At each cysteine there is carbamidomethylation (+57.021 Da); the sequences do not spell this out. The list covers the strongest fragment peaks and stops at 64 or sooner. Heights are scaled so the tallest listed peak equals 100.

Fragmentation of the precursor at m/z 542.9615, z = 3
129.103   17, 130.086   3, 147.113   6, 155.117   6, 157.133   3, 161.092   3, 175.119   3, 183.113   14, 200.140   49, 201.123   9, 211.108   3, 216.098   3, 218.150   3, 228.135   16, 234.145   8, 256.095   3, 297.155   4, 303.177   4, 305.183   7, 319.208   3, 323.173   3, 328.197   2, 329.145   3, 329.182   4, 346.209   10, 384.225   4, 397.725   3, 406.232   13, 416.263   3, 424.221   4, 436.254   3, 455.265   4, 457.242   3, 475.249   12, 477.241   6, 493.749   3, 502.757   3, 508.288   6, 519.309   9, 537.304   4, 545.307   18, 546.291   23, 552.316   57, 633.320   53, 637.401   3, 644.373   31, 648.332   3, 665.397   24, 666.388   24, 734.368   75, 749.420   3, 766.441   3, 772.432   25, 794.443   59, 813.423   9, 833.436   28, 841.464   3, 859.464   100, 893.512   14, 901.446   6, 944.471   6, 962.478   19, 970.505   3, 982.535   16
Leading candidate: KTGPPAIEVTSAEQAK (confidence 99%)
Chemical formula: C70H119N19O25; Error: +0.1 ppm; Share of listed intensity explained: 57%; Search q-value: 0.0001; Source protein: Protein disulfide-isomerase (LOC113501048, A0A7E5WAY7); Stretches of unproven order: K1-P4, P5-A6
Fragment assignments: {"147.113": "y1", "218.150": "y2", "346.209": "y3", "475.249": "y4", "546.291": "y5", "633.320": "y6", "734.368": "y7", "833.436": "y8", "962.478": "y9", "384.225": "b4", "552.316": "b6", "665.397": "b7", "794.443": "b8", "397.725": "b8²⁺", "893.512": "b9", "129.103": "y1-H2O", "130.086": "y1-NH3", "200.140": "y2-H2O", "201.123": "y2-NH3", "328.197": "y3-H2O", "329.182": "y3-NH3", "457.242": "y4-H2O", "944.471": "y9-H2O", "637.401": "a7", "766.441": "a8", "323.173": "internal GPPA", "329.145": "internal AEQ"}

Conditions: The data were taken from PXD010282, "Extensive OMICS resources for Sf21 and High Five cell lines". The study covers Spodoptera frugiperda and Trichoplusia ni. Sample conditions: strain: High Five; material: cells; extract: tryptic peptides, high pH reversed-phase prefractionated; method: MaxQuant Andromeda peak list, HCD FTMS. Digest: trypsin. Where isotope peaks gave a fragment's charge, it was converted to its singly charged m/z.